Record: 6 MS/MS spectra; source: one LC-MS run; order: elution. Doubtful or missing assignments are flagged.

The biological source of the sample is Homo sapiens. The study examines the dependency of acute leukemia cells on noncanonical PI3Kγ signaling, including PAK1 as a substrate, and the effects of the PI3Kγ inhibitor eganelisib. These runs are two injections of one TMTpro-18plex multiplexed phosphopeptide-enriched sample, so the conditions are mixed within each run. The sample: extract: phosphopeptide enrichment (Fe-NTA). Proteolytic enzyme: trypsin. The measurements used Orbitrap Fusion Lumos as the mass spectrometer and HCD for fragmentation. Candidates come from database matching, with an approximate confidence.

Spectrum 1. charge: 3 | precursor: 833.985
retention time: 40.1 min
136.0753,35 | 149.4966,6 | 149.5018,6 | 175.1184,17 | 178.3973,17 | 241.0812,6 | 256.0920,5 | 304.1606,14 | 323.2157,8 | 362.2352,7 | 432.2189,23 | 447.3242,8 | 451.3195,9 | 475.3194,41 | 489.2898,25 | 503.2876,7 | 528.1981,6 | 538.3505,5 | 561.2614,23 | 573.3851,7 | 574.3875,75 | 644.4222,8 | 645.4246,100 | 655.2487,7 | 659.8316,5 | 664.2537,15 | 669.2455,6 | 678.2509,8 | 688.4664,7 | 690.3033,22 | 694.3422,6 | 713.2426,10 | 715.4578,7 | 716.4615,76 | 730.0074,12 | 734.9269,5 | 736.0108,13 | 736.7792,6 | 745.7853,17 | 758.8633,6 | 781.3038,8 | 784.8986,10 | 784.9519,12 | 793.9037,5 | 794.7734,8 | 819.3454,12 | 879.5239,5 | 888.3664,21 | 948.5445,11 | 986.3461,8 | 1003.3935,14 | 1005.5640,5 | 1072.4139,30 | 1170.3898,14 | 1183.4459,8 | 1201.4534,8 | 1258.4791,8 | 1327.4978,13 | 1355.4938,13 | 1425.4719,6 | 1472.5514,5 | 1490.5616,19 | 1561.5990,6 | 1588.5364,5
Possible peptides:
1) (+304.21)-GLVAAYS(+79.97)GES(+79.97)DS(+79.97)EEEQER [98%]
Interpreted peaks:
136.0753,35 (Imm-Y) | 149.4966,6 (unknown) | 149.5018,6 (unknown) | 175.1184,17 (y1) | 178.3973,17 (unknown) | 241.0812,6 (unknown) | 256.0920,5 (unknown) | 304.1606,14 (y2) | 323.2157,8 (unknown) | 362.2352,7 (b1) | 432.2189,23 (y3) | 447.3242,8 (a2) | 451.3195,9 (unknown) | 475.3194,41 (b2) | 489.2898,25 (unknown) | 503.2876,7 (unknown) | 528.1981,6 (unknown) | 538.3505,5 (unknown) | 561.2614,23 (y4) | 573.3851,7 (unknown) | 574.3875,75 (b3) | 644.4222,8 (unknown) | 645.4246,100 (b4) | 655.2487,7 (unknown) | 659.8316,5 (unknown) | 664.2537,15 (unknown) | 669.2455,6 (unknown) | 678.2509,8 (unknown) | 688.4664,7 (a5) | 690.3033,22 (y5) | 694.3422,6 (unknown) | 713.2426,10 (unknown) | 715.4578,7 (unknown) | 716.4615,76 (b5) | 730.0074,12 (unknown) | 734.9269,5 (unknown) | 736.0108,13 (unknown) | 736.7792,6 (unknown) | 745.7853,17 (unknown) | 758.8633,6 (unknown) | 781.3038,8 (unknown) | 784.8986,10 (unknown) | 784.9519,12 (unknown) | 793.9037,5 (unknown) | 794.7734,8 (unknown) | 819.3454,12 (y6) | 879.5239,5 (b6) | 888.3664,21 (y7-H3PO4) | 948.5445,11 (b7-H3PO4) | 986.3461,8 (y7) | 1003.3935,14 (y8-H3PO4) | 1005.5640,5 (b8-H3PO4) | 1072.4139,30 (unknown) | 1170.3898,14 (y9-H3PO4) | 1183.4459,8 (unknown) | 1201.4534,8 (unknown) | 1258.4791,8 (unknown) | 1327.4978,13 (unknown) | 1355.4938,13 (unknown) | 1425.4719,6 (unknown) | 1472.5514,5 (unknown) | 1490.5616,19 (unknown) | 1561.5990,6 (unknown) | 1588.5364,5 (unknown)

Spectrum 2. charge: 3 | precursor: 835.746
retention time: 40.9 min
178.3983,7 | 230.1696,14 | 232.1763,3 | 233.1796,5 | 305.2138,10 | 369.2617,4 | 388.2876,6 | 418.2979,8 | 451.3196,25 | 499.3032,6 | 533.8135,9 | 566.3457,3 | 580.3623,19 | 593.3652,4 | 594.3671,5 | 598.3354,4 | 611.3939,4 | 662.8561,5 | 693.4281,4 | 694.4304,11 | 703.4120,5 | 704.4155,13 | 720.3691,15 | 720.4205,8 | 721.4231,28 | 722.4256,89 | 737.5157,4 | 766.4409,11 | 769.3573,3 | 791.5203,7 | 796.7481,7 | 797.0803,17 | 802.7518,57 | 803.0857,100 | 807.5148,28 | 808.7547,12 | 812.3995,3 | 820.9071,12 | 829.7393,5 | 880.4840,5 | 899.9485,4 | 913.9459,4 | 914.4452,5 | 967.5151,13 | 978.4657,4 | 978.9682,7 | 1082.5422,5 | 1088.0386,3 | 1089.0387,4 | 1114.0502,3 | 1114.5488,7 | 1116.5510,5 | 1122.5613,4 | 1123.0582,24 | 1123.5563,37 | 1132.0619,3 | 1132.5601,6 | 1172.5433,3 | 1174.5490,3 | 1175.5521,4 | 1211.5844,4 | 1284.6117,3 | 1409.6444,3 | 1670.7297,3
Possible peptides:
1) (+304.21)-K(+304.21)MES(+79.97)EEDSNWEK(+304.21) via the M+1 peak [99%]
Interpreted peaks:
178.3983,7 (unknown) | 230.1696,14 (unknown) | 232.1763,3 (unknown) | 233.1796,5 (unknown) | 305.2138,10 (tag ion) | 369.2617,4 (b1 2+) | 388.2876,6 (unknown) | 418.2979,8 (unknown) | 451.3196,25 (y1) | 499.3032,6 (b3 2+) | 533.8135,9 (b4-H3PO4 2+) | 566.3457,3 (unknown) | 580.3623,19 (y2) | 593.3652,4 (unknown) | 594.3671,5 (unknown) | 598.3354,4 (b5-H3PO4 2+) | 611.3939,4 (unknown) | 662.8561,5 (b6-H3PO4 2+) | 693.4281,4 (unknown) | 694.4304,11 (unknown) | 703.4120,5 (unknown) | 704.4155,13 (unknown) | 720.3691,15 (b7-H3PO4 2+) | 720.4205,8 (unknown) | 721.4231,28 (unknown) | 722.4256,89 (unknown) | 737.5157,4 (b1) | 766.4409,11 (y3) | 769.3573,3 (b7 2+) | 791.5203,7 (unknown) | 796.7481,7 (unknown) | 797.0803,17 (unknown) | 802.7518,57 (prec-H3PO4 3+) | 803.0857,100 (prec-H3PO4 3+ 13C) | 807.5148,28 (unknown) | 808.7547,12 (unknown) | 812.3995,3 (unknown) | 820.9071,12 (b9-H3PO4 2+) | 829.7393,5 (prec-NH3 3+) | 880.4840,5 (y4) | 899.9485,4 (unknown) | 913.9459,4 (b10-H3PO4 2+) | 914.4452,5 (b10-H3PO4 2+ 13C) | 967.5151,13 (y5) | 978.4657,4 (b11-H3PO4 2+) | 978.9682,7 (b11-H3PO4 2+ 13C) | 1082.5422,5 (y6) | 1088.0386,3 (unknown) | 1089.0387,4 (unknown) | 1114.0502,3 (unknown) | 1114.5488,7 (unknown) | 1116.5510,5 (unknown) | 1122.5613,4 (unknown) | 1123.0582,24 (unknown) | 1123.5563,37 (unknown) | 1132.0619,3 (unknown) | 1132.5601,6 (unknown) | 1172.5433,3 (unknown) | 1174.5490,3 (unknown) | 1175.5521,4 (unknown) | 1211.5844,4 (y7) | 1284.6117,3 (unknown) | 1409.6444,3 (y9-H3PO4) | 1670.7297,3 (unknown)

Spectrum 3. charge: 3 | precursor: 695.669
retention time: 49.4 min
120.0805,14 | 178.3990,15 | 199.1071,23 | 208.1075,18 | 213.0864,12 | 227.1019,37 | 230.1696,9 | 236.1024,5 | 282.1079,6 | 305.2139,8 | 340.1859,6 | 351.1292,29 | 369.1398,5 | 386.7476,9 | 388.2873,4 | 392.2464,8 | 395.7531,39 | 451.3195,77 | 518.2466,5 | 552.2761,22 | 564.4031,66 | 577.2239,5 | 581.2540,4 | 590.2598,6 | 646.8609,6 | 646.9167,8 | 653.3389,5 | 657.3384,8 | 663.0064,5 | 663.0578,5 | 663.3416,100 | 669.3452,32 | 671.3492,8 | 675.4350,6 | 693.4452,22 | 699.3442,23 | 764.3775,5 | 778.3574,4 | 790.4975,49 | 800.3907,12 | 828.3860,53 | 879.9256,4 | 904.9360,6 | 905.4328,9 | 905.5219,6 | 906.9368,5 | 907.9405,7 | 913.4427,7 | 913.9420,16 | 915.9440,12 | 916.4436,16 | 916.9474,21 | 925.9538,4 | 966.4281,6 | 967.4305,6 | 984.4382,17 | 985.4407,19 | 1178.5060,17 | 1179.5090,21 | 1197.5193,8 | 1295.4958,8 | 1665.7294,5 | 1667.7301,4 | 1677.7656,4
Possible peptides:
1) (+304.21)-SC(+57.02)FESS(+79.97)PDPELK(+304.21) via the M+1 peak [80%]
2) (+304.21)-SC(+57.02)FES(+79.97)SPDPELK(+304.21) via the M+1 peak [20%]
Too few site-determining ions to place the modification firmly.
Interpreted peaks for the leading candidate:
120.0805,14 (Imm-F) | 178.3990,15 (unknown) | 199.1071,23 (int PE-CO) | 208.1075,18 (unknown) | 213.0864,12 (int PD) | 227.1019,37 (int PE) | 230.1696,9 (unknown) | 236.1024,5 (unknown) | 282.1079,6 (unknown) | 305.2139,8 (tag ion) | 340.1859,6 (int PEL) | 351.1292,29 (unknown) | 369.1398,5 (unknown) | 386.7476,9 (y4-H2O 2+) | 388.2873,4 (unknown) | 392.2464,8 (b1) | 395.7531,39 (y4 2+) | 451.3195,77 (y1) | 518.2466,5 (unknown) | 552.2761,22 (b2) | 564.4031,66 (y2) | 577.2239,5 (unknown) | 581.2540,4 (unknown) | 590.2598,6 (unknown) | 646.8609,6 (unknown) | 646.9167,8 (unknown) | 653.3389,5 (unknown) | 657.3384,8 (unknown) | 663.0064,5 (unknown) | 663.0578,5 (unknown) | 663.3416,100 (unknown) | 669.3452,32 (unknown) | 671.3492,8 (a3) | 675.4350,6 (y3-H2O) | 693.4452,22 (y3) | 699.3442,23 (b3) | 764.3775,5 (unknown) | 778.3574,4 (unknown) | 790.4975,49 (y4) | 800.3907,12 (a4) | 828.3860,53 (b4) | 879.9256,4 (unknown) | 904.9360,6 (unknown) | 905.4328,9 (unknown) | 905.5219,6 (y5) | 906.9368,5 (unknown) | 907.9405,7 (unknown) | 913.4427,7 (unknown) | 913.9420,16 (unknown) | 915.9440,12 (unknown) | 916.4436,16 (unknown) | 916.9474,21 (unknown) | 925.9538,4 (unknown) | 966.4281,6 (unknown) | 967.4305,6 (unknown) | 984.4382,17 (b6-H3PO4) | 985.4407,19 (b6-H3PO4 13C) | 1178.5060,17 (unknown) | 1179.5090,21 (unknown) | 1197.5193,8 (unknown) | 1295.4958,8 (unknown) | 1665.7294,5 (unknown) | 1667.7301,4 (unknown) | 1677.7656,4 (unknown)

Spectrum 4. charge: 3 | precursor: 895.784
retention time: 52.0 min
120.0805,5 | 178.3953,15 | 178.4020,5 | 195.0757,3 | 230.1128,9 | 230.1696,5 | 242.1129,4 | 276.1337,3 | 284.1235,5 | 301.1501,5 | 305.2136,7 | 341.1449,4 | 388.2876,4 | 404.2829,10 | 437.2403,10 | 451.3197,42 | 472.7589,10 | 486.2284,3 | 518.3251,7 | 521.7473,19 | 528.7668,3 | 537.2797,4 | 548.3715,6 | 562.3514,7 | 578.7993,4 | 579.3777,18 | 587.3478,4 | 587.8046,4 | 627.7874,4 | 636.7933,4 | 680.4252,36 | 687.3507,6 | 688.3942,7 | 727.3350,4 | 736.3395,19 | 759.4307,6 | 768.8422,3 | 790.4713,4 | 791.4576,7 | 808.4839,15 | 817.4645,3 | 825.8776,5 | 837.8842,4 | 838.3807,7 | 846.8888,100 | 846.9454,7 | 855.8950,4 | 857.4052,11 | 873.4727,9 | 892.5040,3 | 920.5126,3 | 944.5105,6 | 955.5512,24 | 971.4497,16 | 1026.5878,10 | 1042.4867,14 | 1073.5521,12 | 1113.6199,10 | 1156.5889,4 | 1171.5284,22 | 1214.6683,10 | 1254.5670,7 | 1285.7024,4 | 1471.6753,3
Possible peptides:
1) (+304.21)-VNS(+79.97)TANAETQATSAFQTQK(+304.21) [75%]
2) (+304.21)-VNST(+79.97)ANAETQATSAFQTQK(+304.21) [25%]
Too few site-determining ions to place the modification firmly.
Interpreted peaks for the leading candidate:
120.0805,5 (Imm-F) | 178.3953,15 (unknown) | 178.4020,5 (unknown) | 195.0757,3 (unknown) | 230.1128,9 (int TQ) | 230.1696,5 (unknown) | 242.1129,4 (unknown) | 276.1337,3 (int FQ) | 284.1235,5 (unknown) | 301.1501,5 (int TQA) | 305.2136,7 (tag ion) | 341.1449,4 (unknown) | 388.2876,4 (unknown) | 404.2829,10 (b1) | 437.2403,10 (unknown) | 451.3197,42 (y1) | 472.7589,10 (unknown) | 486.2284,3 (unknown) | 518.3251,7 (b2) | 521.7473,19 (unknown) | 528.7668,3 (unknown) | 537.2797,4 (unknown) | 548.3715,6 (unknown) | 562.3514,7 (y2-NH3) | 578.7993,4 (unknown) | 579.3777,18 (y2) | 587.3478,4 (b3-H3PO4) | 587.8046,4 (unknown) | 627.7874,4 (unknown) | 636.7933,4 (unknown) | 680.4252,36 (y3) | 687.3507,6 (unknown) | 688.3942,7 (b4-H3PO4) | 727.3350,4 (unknown) | 736.3395,19 (unknown) | 759.4307,6 (b5-H3PO4) | 768.8422,3 (unknown) | 790.4713,4 (y4-H2O) | 791.4576,7 (y4-NH3) | 808.4839,15 (y4) | 817.4645,3 (unknown) | 825.8776,5 (unknown) | 837.8842,4 (unknown) | 838.3807,7 (unknown) | 846.8888,100 (unknown) | 846.9454,7 (unknown) | 855.8950,4 (unknown) | 857.4052,11 (b5) | 873.4727,9 (b6-H3PO4) | 892.5040,3 (unknown) | 920.5126,3 (unknown) | 944.5105,6 (b7-H3PO4) | 955.5512,24 (y5) | 971.4497,16 (b6) | 1026.5878,10 (y6) | 1042.4867,14 (b7) | 1073.5521,12 (b8-H3PO4) | 1113.6199,10 (y7) | 1156.5889,4 (unknown) | 1171.5284,22 (b8) | 1214.6683,10 (y8) | 1254.5670,7 (b9-H2O) | 1285.7024,4 (y9) | 1471.6753,3 (b11)

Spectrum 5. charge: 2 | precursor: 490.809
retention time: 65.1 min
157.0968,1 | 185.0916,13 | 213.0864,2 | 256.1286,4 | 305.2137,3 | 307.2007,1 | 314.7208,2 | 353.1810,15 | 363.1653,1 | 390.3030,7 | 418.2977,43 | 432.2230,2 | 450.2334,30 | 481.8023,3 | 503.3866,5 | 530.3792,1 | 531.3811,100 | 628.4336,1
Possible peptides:
1) (+304.21)-LLPPAS(-18.01)P [70%]
2) (+304.21)-LIPPAS(-18.01)P [5%]
3) (+304.21)-ILPPAS(-18.01)P [5%]
4) something else [20%]
I/L variants: identical fragment masses.
Interpreted peaks for the leading candidate:
157.0968,1 (unknown) | 185.0916,13 (y2) | 213.0864,2 (unknown) | 256.1286,4 (y3) | 305.2137,3 (tag ion) | 307.2007,1 (unknown) | 314.7208,2 (unknown) | 353.1810,15 (y4) | 363.1653,1 (unknown) | 390.3030,7 (a1) | 418.2977,43 (b1) | 432.2230,2 (y5-H2O) | 450.2334,30 (y5) | 481.8023,3 (prec-H2O 2+) | 503.3866,5 (a2) | 530.3792,1 (unknown) | 531.3811,100 (b2) | 628.4336,1 (b3)

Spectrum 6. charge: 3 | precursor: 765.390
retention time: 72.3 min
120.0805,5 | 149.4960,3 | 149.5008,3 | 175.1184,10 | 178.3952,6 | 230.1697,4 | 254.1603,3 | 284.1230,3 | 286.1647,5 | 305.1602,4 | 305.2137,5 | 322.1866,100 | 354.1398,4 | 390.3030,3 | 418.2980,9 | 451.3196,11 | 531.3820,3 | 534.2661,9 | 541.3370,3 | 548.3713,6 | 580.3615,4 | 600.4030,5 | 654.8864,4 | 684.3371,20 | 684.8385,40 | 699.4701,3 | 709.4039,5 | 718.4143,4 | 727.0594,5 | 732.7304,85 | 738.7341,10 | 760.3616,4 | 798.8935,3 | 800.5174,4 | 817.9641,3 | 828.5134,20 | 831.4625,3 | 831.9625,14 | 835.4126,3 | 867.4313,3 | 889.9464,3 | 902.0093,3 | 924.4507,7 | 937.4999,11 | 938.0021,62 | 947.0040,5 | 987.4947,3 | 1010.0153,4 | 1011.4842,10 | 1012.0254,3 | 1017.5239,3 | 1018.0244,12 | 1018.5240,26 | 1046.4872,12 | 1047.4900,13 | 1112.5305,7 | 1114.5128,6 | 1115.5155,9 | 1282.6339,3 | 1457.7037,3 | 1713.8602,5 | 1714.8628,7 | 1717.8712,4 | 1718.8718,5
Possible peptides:
1) (+304.21)-LIS(+79.97)VEPRPEQPEPDFR via the M+1 peak [99%]
Interpreted peaks:
120.0805,5 (Imm-F) | 149.4960,3 (unknown) | 149.5008,3 (unknown) | 175.1184,10 (y1) | 178.3952,6 (unknown) | 230.1697,4 (unknown) | 254.1603,3 (unknown) | 284.1230,3 (unknown) | 286.1647,5 (unknown) | 305.1602,4 (y2-NH3) | 305.2137,5 (tag ion) | 322.1866,100 (y2) | 354.1398,4 (unknown) | 390.3030,3 (a1) | 418.2980,9 (b1) | 451.3196,11 (unknown) | 531.3820,3 (b2) | 534.2661,9 (y4) | 541.3370,3 (b7-H3PO4 2+) | 548.3713,6 (unknown) | 580.3615,4 (unknown) | 600.4030,5 (b3-H3PO4) | 654.8864,4 (unknown) | 684.3371,20 (y11 2+) | 684.8385,40 (y11 2+ 13C) | 699.4701,3 (b4-H3PO4) | 709.4039,5 (unknown) | 718.4143,4 (b10-H3PO4 2+) | 727.0594,5 (unknown) | 732.7304,85 (unknown) | 738.7341,10 (unknown) | 760.3616,4 (y6) | 798.8935,3 (unknown) | 800.5174,4 (unknown) | 817.9641,3 (unknown) | 828.5134,20 (b5-H3PO4) | 831.4625,3 (b12-H3PO4 2+) | 831.9625,14 (b12-H3PO4 2+ 13C) | 835.4126,3 (unknown) | 867.4313,3 (unknown) | 889.9464,3 (unknown) | 902.0093,3 (unknown) | 924.4507,7 (unknown) | 937.4999,11 (b14-H3PO4 2+) | 938.0021,62 (b14-H3PO4 2+ 13C) | 947.0040,5 (unknown) | 987.4947,3 (unknown) | 1010.0153,4 (unknown) | 1011.4842,10 (unknown) | 1012.0254,3 (unknown) | 1017.5239,3 (unknown) | 1018.0244,12 (unknown) | 1018.5240,26 (unknown) | 1046.4872,12 (unknown) | 1047.4900,13 (unknown) | 1112.5305,7 (unknown) | 1114.5128,6 (y9) | 1115.5155,9 (y9 13C) | 1282.6339,3 (unknown) | 1457.7037,3 (unknown) | 1713.8602,5 (unknown) | 1714.8628,7 (unknown) | 1717.8712,4 (unknown) | 1718.8718,5 (unknown)